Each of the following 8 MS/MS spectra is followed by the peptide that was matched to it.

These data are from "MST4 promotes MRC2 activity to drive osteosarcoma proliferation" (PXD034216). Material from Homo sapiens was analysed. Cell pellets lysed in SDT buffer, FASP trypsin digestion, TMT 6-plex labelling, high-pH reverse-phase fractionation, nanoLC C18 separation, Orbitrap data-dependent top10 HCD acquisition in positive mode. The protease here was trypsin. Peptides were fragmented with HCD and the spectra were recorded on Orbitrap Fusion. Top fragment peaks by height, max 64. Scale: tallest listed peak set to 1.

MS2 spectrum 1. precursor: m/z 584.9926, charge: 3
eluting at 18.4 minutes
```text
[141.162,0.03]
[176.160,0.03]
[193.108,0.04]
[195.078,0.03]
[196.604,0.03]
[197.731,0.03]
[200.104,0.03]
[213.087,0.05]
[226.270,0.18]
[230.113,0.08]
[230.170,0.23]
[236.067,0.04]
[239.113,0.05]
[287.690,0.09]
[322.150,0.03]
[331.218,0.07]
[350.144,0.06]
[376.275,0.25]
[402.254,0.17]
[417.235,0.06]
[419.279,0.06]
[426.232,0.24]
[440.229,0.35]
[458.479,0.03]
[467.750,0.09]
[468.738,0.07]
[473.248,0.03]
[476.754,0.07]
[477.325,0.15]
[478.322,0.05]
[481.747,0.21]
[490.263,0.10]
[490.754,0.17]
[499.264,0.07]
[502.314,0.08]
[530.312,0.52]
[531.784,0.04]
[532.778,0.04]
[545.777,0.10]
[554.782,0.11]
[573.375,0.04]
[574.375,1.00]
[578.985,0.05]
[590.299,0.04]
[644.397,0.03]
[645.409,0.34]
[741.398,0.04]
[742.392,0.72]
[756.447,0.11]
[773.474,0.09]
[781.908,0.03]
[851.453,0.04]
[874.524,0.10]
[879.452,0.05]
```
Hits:
1. (+229.16)-TAQPDHTQAPTK(+229.16): confident, 99%
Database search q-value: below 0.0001; Taxon: Homo sapiens; Observed mass: 1751.956 Da
Assignments: 574.375: y3, 742.392: b5, 530.312: b3, 440.229: b6++, 645.409: y4, 376.275: y1, 230.170: whole tag, 481.747: b7-H2O++, 402.254: b2, 490.754: b7++, 477.325: y2, 756.447: y5-NH3, 554.782: b8++, 874.524: y6, 545.777: b8-H2O++, 773.474: y5, 287.690: y3++, 230.113: internal TQ, 502.314: a3, 331.218: b1, 350.144: internal PDH, 578.985: parent-H2O+++, 879.452: b6, 239.113: internal HT, 213.087: internal PD, 590.299: b9++, 851.453: a6, 200.104: internal AQ

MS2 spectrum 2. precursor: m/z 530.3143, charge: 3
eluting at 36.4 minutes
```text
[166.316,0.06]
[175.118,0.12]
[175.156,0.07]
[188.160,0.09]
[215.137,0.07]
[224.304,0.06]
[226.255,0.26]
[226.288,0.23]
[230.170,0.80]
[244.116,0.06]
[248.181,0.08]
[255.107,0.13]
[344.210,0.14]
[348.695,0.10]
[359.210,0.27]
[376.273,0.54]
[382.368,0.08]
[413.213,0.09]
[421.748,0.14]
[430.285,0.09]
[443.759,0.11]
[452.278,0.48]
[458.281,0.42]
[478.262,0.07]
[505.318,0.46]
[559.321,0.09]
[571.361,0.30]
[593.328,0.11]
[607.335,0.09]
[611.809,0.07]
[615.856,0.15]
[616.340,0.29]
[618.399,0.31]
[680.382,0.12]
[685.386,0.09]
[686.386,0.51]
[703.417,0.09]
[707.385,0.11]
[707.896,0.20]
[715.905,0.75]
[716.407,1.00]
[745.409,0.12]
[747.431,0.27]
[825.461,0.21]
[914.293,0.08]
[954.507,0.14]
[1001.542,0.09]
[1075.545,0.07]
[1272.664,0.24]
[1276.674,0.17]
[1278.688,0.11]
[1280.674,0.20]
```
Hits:
1. (+229.16)-EVIDRELEK(+229.16): confident, 99%
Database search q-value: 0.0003; Taxon: Homo sapiens; Observed mass: 1587.921 Da
Assignments: 230.170: whole tag, 376.273: y1, 686.386: b4, 452.278: y5++, 505.318: y2, 458.281: b2, 618.399: y3, 571.361: b3, 359.210: b1, 747.431: y4, 825.461: b5-NH3, 615.856: y8++, 421.748: b5++, 954.507: b6-NH3, 443.759: y5-NH3++, 1001.542: y6-NH3, 430.285: a2, 607.335: b8++

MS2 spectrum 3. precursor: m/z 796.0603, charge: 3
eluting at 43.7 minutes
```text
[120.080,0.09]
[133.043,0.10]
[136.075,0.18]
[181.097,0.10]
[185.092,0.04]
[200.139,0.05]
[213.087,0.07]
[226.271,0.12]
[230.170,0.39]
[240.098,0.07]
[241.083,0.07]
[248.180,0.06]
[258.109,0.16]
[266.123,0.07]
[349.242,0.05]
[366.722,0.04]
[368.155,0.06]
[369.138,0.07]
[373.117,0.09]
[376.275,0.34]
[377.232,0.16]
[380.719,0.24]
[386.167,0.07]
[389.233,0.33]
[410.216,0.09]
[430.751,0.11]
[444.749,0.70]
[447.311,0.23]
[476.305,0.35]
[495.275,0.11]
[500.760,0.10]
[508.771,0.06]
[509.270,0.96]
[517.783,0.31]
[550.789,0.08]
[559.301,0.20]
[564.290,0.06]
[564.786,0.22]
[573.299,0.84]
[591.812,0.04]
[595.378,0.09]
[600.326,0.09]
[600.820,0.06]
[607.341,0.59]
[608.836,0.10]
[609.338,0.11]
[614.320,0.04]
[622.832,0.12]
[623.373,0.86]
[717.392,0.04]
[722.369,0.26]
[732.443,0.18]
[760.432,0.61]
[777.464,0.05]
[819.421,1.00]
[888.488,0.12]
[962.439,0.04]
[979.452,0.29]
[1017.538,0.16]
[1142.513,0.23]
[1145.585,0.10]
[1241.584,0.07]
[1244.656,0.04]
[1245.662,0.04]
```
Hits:
1. (+229.16)-FVFHQEQVYC(+57.02)PDC(+57.02)AK(+229.16): confident, 99%
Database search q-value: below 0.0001; Observed mass: 2385.159 Da
Assignments: 819.421: y5, 509.270: b6++, 623.373: b3, 573.299: b7++, 444.749: b5++, 760.432: b4, 607.341: y3, 230.170: whole tag, 476.305: b2, 376.275: y1, 979.452: y6, 722.369: y4, 380.719: b4++, 1142.513: y7, 447.311: y2, 564.786: b7-NH3++, 136.075: Imm-Y, 258.109: internal QE, 1017.538: b6, 622.832: b8++, 888.488: b5, 133.043: Imm-C(cam), 1145.585: b7, 500.760: b6-NH3++, 410.216: y5++, 595.378: a3, 120.080: Imm-F, 373.117: internal C(+57.02)PD, 386.167: internal QEQ, 213.087: internal PD, 1241.584: y8, 240.098: internal QE-H2O, 266.123: internal HQ, 368.155: internal QEQ-H2O, 564.290: b7-H2O++, 349.242: a1, 614.320: b8-NH3++, 185.092: internal PD-CO, 1245.662: b8 isotope, 1244.656: b8

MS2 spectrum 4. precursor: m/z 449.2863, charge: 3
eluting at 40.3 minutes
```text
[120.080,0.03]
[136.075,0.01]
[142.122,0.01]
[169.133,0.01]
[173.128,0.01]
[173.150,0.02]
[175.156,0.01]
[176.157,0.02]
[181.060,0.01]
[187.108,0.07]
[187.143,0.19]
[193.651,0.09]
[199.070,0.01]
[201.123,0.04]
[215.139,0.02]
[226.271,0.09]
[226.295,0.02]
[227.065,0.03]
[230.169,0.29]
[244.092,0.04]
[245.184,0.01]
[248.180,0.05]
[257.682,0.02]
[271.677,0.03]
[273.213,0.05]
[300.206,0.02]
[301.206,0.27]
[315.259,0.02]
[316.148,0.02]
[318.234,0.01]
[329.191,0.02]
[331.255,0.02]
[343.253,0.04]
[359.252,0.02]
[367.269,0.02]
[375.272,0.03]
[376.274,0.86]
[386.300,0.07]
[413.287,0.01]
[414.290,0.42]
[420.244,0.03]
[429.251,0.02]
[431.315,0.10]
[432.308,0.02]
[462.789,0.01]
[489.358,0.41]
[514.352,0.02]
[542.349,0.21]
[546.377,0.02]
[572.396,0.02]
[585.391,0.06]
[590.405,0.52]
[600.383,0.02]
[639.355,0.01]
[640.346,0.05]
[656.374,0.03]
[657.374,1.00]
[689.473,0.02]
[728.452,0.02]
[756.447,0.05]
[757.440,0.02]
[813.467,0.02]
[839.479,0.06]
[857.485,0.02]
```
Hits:
1. (+229.16)-AIQDVTIK(+229.16): confident, 99%
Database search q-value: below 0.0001; Taxon: Homo sapiens; Observed mass: 1344.837 Da
Assignments: 657.374: b4, 376.274: y1, 590.405: y3, 414.290: b2, 489.358: y2, 230.169: whole tag, 301.206: b1, 542.349: b3, 187.143: internal TI-CO, 839.479: b6-H2O, 640.346: b4-NH3, 273.213: a1, 756.447: b5, 244.092: internal QD, 201.123: internal VT, 728.452: a5, 857.485: b6, 514.352: a3, 572.396: y3-H2O, 359.252: y1-NH3, 316.148: internal DVT, 689.473: y4, 215.139: internal TI, 245.184: y2++, 173.128: internal VT-CO

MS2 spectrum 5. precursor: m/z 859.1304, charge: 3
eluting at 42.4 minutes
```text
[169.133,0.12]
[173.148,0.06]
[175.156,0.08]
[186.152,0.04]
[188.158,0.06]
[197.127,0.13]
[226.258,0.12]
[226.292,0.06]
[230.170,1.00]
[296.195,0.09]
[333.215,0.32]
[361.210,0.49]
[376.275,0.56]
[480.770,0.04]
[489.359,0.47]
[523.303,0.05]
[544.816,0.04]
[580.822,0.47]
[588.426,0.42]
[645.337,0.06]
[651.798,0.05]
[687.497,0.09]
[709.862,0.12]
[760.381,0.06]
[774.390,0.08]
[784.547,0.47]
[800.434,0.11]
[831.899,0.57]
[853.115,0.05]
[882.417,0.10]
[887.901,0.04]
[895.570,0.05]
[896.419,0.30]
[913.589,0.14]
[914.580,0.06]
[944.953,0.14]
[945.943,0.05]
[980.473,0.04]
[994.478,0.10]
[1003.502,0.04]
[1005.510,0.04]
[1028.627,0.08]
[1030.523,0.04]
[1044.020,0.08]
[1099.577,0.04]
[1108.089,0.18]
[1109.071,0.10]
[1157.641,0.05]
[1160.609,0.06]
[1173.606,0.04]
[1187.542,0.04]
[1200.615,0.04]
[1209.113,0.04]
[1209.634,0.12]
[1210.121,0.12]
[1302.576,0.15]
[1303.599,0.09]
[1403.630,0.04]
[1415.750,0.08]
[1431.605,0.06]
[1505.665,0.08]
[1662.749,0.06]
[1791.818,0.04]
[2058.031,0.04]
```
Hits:
1. (+229.16)-MPTK(+229.16)EDEEEDEPVVIK(+229.16): confident, 99%
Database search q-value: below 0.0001; Taxon: Homo sapiens; Observed mass: 2574.369 Da
Assignments: 230.170: whole tag, 831.899: b10++, 376.275: y1, 361.210: b1, 784.547: y5, 580.822: b6++, 489.359: y2, 588.426: y3, 333.215: a1, 896.419: b11++, 1108.089: y15++, 944.953: b12++, 913.589: y6, 197.127: internal PV, 709.862: b8++, 169.133: internal PV-CO, 800.434: internal PTK(+229.16)ED, 994.478: b13++, 296.195: internal PVV, 687.497: y4, 774.390: b9++, 1415.750: y10, 1044.020: b14++, 1028.627: y7, 645.337: b7++, 895.570: y6-H2O, 523.303: b5++, 853.115: parent-H2O+++, 1791.818: b11, 1099.577: y15-NH3++, 887.901: b11-NH3++

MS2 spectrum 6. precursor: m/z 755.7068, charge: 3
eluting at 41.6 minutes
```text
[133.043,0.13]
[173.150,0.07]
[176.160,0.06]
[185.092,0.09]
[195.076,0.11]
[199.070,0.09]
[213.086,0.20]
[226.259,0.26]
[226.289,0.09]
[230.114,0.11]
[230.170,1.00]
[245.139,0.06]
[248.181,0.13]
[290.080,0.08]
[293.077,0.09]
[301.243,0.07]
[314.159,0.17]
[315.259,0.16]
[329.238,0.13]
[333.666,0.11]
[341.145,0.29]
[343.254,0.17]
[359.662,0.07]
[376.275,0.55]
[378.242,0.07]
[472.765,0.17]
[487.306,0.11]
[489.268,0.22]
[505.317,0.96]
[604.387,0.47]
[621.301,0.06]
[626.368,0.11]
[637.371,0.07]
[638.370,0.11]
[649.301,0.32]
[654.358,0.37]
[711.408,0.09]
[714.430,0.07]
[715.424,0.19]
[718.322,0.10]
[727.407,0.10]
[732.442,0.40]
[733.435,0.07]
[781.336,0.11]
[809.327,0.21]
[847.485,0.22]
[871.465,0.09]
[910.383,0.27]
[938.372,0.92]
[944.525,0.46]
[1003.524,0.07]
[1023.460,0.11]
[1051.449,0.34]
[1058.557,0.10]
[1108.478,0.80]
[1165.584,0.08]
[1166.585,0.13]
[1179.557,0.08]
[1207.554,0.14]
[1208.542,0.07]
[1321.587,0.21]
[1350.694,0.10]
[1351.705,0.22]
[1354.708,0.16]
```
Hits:
1. (+229.16)-VC(+57.02)C(+57.02)C(+57.02)ELGVNPDQVEK(+229.16): confident, 99%
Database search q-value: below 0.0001; Taxon: Homo sapiens; Observed mass: 2264.099 Da
Assignments: 230.170: whole tag, 505.317: y2, 938.372: b5, 1108.478: b7, 376.275: y1, 604.387: y3, 944.525: y6, 732.442: y4, 1051.449: b6, 649.301: b3, 341.145: internal PDQ, 489.268: b2, 809.327: b4, 1321.587: b9, 213.086: internal PD, 715.424: y4-NH3, 472.765: y6++, 1207.554: b8, 133.043: Imm-C(cam), 329.238: b1, 781.336: a4, 487.306: y2-H2O, 1023.460: a6, 1058.557: y7, 185.092: internal PD-CO, 290.080: internal C(+57.02)E, 1179.557: a8, 714.430: y4-H2O, 301.243: a1, 621.301: a3

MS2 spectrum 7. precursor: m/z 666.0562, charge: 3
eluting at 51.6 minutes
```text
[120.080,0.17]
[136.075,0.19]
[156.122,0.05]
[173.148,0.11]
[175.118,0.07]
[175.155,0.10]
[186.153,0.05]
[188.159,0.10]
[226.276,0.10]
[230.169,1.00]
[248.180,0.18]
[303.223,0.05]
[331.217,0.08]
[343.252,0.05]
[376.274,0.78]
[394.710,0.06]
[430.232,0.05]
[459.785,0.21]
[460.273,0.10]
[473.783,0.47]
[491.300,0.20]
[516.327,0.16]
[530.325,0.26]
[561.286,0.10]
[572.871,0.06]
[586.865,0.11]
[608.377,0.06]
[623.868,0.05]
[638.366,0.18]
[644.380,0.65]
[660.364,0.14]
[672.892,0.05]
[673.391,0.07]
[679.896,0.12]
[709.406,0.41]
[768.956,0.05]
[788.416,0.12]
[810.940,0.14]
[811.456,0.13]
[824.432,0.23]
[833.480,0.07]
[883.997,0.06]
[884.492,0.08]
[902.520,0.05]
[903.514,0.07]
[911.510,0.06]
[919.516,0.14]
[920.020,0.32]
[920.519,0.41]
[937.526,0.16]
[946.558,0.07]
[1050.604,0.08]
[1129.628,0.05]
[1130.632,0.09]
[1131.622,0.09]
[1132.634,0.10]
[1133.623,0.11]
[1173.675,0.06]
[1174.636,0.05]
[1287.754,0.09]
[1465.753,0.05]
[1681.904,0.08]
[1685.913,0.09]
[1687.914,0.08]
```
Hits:
1. (+229.16)-TEK(+229.16)EILDAFDK(+229.16): confident, 99%
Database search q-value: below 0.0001; Taxon: Homo sapiens; Observed mass: 1995.147 Da
Assignments: 230.169: whole tag, 376.274: y1, 644.380: b7++, 473.783: b4++, 709.406: y4, 530.325: b5++, 824.432: y5, 491.300: y2, 638.366: y3, 120.080: Imm-F, 937.526: y6, 919.516: y6-H2O, 810.940: b10++, 679.896: b8++, 586.865: b6++, 1287.754: b7, 1050.604: y7, 331.217: b1, 833.480: y10++, 946.558: b4, 303.223: a1, 768.956: y9++

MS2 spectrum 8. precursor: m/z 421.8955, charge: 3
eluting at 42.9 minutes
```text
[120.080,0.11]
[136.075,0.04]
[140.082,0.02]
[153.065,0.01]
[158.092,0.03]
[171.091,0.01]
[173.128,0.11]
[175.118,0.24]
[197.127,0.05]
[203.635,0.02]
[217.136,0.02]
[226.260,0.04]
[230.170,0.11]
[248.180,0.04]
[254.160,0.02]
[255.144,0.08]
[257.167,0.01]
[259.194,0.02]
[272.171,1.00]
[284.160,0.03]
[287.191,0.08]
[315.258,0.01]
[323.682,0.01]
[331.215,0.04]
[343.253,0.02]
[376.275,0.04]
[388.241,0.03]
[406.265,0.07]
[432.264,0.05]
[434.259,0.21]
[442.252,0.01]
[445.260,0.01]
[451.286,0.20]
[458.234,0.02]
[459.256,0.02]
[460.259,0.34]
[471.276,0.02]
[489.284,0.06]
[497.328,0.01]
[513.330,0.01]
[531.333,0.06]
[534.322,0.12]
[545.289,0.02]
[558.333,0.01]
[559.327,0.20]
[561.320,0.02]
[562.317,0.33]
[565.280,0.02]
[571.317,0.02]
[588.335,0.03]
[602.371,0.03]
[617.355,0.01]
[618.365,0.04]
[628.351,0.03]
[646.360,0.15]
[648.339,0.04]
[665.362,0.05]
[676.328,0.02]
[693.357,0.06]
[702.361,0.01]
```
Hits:
1. (+229.16)-GFQMLADPR: confident, 99%
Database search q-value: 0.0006; Taxon: Homo sapiens; Observed mass: 1262.665 Da
Assignments: 272.171: y2, 562.317: b3, 175.118: y1, 434.259: b2, 534.322: a3, 230.170: whole tag, 120.080: Imm-F, 287.191: b1, 255.144: y2-NH3, 406.265: a2, 693.357: b4, 665.362: a4, 158.092: y1-NH3, 571.317: y5, 254.160: y2-H2O, 458.234: y4, 545.289: b3-NH3, 259.194: a1, 676.328: b4-NH3, 702.361: y6